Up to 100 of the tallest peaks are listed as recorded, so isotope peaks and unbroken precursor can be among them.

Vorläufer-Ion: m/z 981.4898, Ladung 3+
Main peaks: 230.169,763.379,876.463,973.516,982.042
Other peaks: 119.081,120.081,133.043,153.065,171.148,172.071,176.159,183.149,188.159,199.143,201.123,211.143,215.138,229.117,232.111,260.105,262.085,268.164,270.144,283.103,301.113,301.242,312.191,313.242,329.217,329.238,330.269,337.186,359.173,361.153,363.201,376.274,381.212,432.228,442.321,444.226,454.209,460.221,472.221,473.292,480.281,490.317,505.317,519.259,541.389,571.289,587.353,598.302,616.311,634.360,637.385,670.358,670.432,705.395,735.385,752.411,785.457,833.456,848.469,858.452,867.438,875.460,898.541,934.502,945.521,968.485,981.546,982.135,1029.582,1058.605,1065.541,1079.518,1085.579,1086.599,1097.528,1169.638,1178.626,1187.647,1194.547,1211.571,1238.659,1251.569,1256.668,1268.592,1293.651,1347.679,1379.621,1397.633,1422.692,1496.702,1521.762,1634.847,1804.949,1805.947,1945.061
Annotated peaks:
376.274: y1
490.317: y2
637.385: y3
752.411: y4
867.438: y5
968.485: y6
1097.528: y7
1211.571: y8
1268.592: y9
1397.633: y10
1496.702: y11
432.228: b2
519.259: b3
616.311: b4
763.379: b5
876.463: b6
973.516: b7
1086.599: b8
1187.647: b9
1347.679: b10
473.292: y2-NH3
735.385: y4-NH3
1079.518: y7-H2O
1194.547: y8-NH3
1251.569: y9-NH3
1379.621: y10-H2O
598.302: b4-H2O
858.452: b6-H2O
1169.638: b9-H2O
848.469: a6
945.521: a7
1058.605: a8
171.148: int(VV-CO)
172.071: int(GN)
183.149: int(LP-CO)
199.143: int(VV)
201.123: int(VE-CO)
211.143: int(LP)
215.138: int(IT)
229.117: int(VE)
232.111: int(C[Carbamidomethyl]V-CO)
260.105: int(C[Carbamidomethyl]V)
262.085: int(TC[Carbamidomethyl])
283.103: int(EGN-H2O)
301.113: int(EGN)
312.191: int(PIT)
359.173: int(C[Carbamidomethyl]VV)
361.153: int(TC[Carbamidomethyl]V)
460.221: int(TC[Carbamidomethyl]VV)
472.221: int(PITC[Carbamidomethyl])
571.289: int(PITC[Carbamidomethyl]V)
670.358: int(PITC[Carbamidomethyl]VV)
120.081: imm. F
133.043: imm. C(cam)
230.169: whole tag
Rank 1: [TMT6plex]-SDSPFLPITC[Carbamidomethyl]VVEGNETDDFNK[TMT6plex]
ID confidence: almost certain
Calculated monoisotopic mass: 2941.4421 Da
Precursor error: +1.9 ppm
Intensity explained: 71%
Species: Nematostella vectensis
Neutral mass: 2941.448 Da
Residues whose order the peaks leave open: S1-D2

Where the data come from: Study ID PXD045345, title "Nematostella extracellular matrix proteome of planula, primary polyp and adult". Taxonomy: Nematostella vectensis. Recorded for this sample: material: decellularized mesoglea (extracellular matrix). Peptides were produced with trypsin as the protease. Data acquired on Q Exactive.